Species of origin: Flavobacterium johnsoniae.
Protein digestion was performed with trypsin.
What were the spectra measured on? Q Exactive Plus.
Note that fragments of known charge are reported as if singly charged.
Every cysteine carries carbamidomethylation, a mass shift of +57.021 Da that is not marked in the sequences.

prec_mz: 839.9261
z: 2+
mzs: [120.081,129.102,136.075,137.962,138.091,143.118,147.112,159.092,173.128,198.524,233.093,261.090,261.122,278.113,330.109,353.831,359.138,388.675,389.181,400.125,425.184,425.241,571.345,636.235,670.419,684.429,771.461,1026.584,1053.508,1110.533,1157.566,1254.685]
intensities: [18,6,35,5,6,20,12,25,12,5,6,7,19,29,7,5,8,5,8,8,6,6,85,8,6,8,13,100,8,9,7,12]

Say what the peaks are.
imm. F = 120.08, y(1)-H2O+ = 129.10, imm. Y = 136.08, y(1)+ = 147.11, b(2)-NH3+ = 261.09, b(2)+ = 278.11, b(3)+ = 425.18, PDLV internal = 425.24, y(5)+ = 571.35, b(5)-NH3+ = 636.24, y(6)+ = 684.43, y(7)+ = 771.46, y(10)+ = 1026.58

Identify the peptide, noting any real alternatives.
YNFNNPSASIPDLVK (confidence 0.99)